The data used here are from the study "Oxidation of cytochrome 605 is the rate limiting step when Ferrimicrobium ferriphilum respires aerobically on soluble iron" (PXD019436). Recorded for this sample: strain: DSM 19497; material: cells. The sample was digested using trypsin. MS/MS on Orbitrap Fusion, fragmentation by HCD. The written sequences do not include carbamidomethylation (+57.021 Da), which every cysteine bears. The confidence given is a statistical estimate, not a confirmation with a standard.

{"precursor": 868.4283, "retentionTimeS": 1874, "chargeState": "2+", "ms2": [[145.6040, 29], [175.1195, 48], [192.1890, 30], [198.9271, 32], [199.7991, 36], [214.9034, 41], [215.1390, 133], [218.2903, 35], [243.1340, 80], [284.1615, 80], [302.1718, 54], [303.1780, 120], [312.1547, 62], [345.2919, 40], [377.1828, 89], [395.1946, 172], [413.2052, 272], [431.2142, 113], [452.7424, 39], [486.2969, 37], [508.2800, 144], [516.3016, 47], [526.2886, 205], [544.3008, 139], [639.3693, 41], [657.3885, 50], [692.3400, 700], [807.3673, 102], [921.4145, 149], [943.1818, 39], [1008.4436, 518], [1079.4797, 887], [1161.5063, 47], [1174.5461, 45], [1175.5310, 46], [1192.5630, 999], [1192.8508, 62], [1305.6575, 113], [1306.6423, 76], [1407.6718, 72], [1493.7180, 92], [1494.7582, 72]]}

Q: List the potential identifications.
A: EISTIIASNDPYEQR
Certainty: 99%
Next best: -

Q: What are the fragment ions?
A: 175.1195 y1 | 303.1780 y2 | 692.3400 y5 | 807.3673 y6 | 921.4145 y7 | 1008.4436 y8 | 1079.4797 y9 | 1192.5630 y10 | 1305.6575 y11 | 1493.7180 y13 | 243.1340 b2 | 431.2142 b4 | 544.3008 b5 | 657.3885 b6 | 1174.5461 y10-H2O | 1175.5310 y10-NH3 | 312.1547 b3-H2O | 413.2052 b4-H2O | 526.2886 b5-H2O | 639.3693 b6-H2O | 215.1390 a2 | 302.1718 a3 | 516.3016 a5

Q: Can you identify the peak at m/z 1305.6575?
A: The peak at m/z 1305.6575 is the ion y11, which here means the last 11 residues (IIASNDPYEQR), charge 1+.

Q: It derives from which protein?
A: Cyclic di-GMP phosphodiesterase Gmr (gmr5, A0A0D8FU03), residues 18 to 32.

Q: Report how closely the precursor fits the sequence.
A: Calculated m/z: 868.4285; error: -0.2 ppm.